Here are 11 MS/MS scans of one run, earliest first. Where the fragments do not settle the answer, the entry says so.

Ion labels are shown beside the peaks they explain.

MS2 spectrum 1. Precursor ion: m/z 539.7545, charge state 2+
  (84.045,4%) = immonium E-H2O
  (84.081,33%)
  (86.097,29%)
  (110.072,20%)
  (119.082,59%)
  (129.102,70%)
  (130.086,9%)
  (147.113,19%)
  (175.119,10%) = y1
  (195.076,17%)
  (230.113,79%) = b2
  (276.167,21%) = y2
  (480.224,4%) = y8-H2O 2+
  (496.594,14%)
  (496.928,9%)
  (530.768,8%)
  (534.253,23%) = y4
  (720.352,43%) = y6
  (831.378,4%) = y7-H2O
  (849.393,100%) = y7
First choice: TQESVEETR
Estimated confidence: near certain, 99%
Chemical formula: C42H71N13O20; Bond coverage: 5 of 8; Residues the ladder does not order: T1-Q2, S4-V5

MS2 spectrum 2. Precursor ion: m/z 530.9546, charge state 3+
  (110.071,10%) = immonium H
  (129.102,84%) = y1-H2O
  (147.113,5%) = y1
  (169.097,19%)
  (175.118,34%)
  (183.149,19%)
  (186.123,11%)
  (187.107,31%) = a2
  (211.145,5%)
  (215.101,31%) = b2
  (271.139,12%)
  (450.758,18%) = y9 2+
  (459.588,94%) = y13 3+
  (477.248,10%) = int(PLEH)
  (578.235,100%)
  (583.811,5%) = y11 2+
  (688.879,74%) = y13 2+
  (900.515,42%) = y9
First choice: VDPLEHPAVKEASAK
Estimated confidence: very likely, 90%
Chemical formula: C70H115N19O23; Bond coverage: 4 of 14; Residues the ladder does not order: V1-D2, P3-L4, E5-H6, P7-A14

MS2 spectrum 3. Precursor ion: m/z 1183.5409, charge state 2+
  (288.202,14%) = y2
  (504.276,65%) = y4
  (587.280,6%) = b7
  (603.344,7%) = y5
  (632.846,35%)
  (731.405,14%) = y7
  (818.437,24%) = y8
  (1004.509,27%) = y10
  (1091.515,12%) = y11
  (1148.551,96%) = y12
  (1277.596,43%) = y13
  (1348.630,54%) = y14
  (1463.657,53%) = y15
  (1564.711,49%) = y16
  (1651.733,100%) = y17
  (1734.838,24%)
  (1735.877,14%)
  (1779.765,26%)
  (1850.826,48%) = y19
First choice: VSGGSQAQSTDAEGSGESGAVSELR
Estimated confidence: near certain, 99%
Chemical formula: C92H152N30O43; Bond coverage: 15 of 24; Residues the ladder does not order: V1-Q6, G16-E17, G19-A20, S22-E23, L24-R25

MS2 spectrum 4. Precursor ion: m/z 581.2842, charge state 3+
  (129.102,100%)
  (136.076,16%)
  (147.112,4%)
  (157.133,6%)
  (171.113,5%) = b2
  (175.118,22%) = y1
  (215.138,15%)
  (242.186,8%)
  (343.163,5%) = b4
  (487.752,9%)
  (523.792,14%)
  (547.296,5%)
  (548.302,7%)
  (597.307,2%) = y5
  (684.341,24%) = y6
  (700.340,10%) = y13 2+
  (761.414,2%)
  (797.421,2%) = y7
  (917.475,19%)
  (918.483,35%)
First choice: LGGDPETSTSISGDLHR
Estimated confidence: likely, 75%
Next best: LGGDPETSTSLSGDLHR (long shot, 10%)
The I/L forms fit the peaks equally well.

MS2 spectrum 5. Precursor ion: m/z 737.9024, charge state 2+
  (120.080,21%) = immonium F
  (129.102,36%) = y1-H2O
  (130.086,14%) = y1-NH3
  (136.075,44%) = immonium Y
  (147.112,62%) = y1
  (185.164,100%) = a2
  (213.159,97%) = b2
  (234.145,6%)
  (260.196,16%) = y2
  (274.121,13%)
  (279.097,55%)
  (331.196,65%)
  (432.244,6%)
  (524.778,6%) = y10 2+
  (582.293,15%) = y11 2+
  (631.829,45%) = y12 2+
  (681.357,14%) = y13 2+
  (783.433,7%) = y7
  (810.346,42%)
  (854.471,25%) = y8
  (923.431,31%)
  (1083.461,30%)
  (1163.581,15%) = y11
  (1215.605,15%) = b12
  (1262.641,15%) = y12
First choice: IVVDGHAAYFAAIK
Estimated confidence: near certain, 99%
Chemical formula: C70H107N17O18; Bond coverage: 8 of 13; Residues the ladder does not order: G5-H6, A8-A12
Likely interfering peptide: YDIC(+57.02)IC(+57.02)SMTPSK/2 at m/z 737.82, with 234.145 -> y2 | 279.097 -> b2 | 331.196 -> y3 | 432.244 -> y4 | 810.346 -> y7 | 923.431 -> y8 | 1083.461 -> y9

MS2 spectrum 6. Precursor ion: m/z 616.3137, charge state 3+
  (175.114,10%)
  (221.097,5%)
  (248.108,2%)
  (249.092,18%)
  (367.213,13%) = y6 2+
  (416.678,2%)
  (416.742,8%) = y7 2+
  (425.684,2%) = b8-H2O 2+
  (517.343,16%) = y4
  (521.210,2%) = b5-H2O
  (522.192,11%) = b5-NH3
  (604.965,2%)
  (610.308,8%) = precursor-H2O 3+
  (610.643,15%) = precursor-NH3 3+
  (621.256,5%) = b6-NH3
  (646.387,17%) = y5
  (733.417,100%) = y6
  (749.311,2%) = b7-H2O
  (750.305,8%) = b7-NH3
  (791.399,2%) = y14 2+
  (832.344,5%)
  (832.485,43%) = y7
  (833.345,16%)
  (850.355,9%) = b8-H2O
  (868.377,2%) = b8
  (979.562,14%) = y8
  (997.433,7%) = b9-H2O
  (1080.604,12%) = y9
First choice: QHSADVETFVSETIKR
Estimated confidence: very likely, 90%
Chemical formula: C79H127N23O28; Bond coverage: 7 of 15; Residues the ladder does not order: Q1-H2, S3-E7, T13-R16

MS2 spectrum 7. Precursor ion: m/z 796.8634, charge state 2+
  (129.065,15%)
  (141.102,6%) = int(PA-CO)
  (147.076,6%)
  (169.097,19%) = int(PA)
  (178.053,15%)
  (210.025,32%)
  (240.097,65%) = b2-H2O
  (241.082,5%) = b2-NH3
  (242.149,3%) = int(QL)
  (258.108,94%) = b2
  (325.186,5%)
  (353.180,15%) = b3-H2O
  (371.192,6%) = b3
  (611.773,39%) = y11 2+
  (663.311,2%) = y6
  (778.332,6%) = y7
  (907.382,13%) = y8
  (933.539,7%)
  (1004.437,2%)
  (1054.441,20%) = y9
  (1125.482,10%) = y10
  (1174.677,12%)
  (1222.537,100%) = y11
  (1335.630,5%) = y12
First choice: EQLPAFEDEMNAAK
Estimated confidence: near certain, 99%
Chemical formula: C68H105N17O25S; Bond coverage: 7 of 13; Residues the ladder does not order: E1-Q2, E9-K14

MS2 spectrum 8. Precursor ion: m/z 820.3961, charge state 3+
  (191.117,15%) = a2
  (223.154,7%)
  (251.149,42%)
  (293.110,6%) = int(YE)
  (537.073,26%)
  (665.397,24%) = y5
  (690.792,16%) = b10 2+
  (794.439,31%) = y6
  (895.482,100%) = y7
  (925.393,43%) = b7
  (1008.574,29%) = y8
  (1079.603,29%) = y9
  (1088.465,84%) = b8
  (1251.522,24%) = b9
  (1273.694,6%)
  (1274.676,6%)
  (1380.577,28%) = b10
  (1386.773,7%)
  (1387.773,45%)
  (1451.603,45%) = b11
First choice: AFEERYEYYEALTEYNKIK
Estimated confidence: very likely, 90%
Chemical formula: C114H163N25O36; Bond coverage: 8 of 18; Residues the ladder does not order: A1-E7, Y15-K19

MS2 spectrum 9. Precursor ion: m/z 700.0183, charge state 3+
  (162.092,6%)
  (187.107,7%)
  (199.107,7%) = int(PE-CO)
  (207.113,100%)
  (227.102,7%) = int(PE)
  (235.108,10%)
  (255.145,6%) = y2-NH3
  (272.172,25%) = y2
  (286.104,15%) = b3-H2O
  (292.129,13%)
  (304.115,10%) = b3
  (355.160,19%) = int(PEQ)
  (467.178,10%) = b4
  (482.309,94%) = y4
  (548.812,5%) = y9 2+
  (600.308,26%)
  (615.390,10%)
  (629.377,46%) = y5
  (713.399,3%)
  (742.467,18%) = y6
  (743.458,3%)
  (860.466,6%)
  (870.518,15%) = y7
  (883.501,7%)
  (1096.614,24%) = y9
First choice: SSEYIATYSPEQLFPIPR
Estimated confidence: very likely, 90%
Chemical formula: C97H144N22O30; Bond coverage: 8 of 17; Residues the ladder does not order: S1-E3, I5-S9, P10-E11, P15-I16, P17-R18

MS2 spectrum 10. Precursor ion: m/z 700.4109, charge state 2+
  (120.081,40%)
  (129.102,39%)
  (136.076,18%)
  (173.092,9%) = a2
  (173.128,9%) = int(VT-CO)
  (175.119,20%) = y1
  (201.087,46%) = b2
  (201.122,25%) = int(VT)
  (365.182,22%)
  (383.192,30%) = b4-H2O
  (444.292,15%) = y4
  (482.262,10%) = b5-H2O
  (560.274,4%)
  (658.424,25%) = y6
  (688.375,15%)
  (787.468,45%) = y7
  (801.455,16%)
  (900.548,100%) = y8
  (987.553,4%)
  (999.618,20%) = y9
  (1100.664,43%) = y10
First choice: EAVTVLETLGLVR
Estimated confidence: near certain, 99%
Chemical formula: C62H110N16O20; Bond coverage: 8 of 12; Residues the ladder does not order: E1-A2, T8-L9, G10-V12

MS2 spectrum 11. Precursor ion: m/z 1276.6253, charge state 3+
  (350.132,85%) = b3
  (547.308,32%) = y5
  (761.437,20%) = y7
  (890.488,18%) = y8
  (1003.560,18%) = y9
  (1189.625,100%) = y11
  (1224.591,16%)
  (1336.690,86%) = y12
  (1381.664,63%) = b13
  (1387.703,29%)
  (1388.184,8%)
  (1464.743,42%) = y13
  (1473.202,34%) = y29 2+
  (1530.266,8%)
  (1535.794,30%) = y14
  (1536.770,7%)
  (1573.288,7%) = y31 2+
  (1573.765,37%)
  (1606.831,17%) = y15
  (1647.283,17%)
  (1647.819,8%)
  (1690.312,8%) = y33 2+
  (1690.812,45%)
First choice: AYDVSFSLGDGLRPGSIADANDAAQFGELETLGELTK
Estimated confidence: very likely, 90%
Chemical formula: C167H259N43O60; Bond coverage: 14 of 36; Residues the ladder does not order: A1-D3, S5-F6, S7-L8, G9-R13, P14-D22, G27-E28, T31-L32, G33-K37

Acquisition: In terms of species, the sample is from Pseudomonas putida KT2440. Sample conditions: strain: PaW85 (KT2440 isogenic); material: whole cells; genotype: wild type; medium: M9 glucose + casamino acids; time: mid-log phase. Proteins were digested with trypsin. Source instrument: LTQ Orbitrap XL.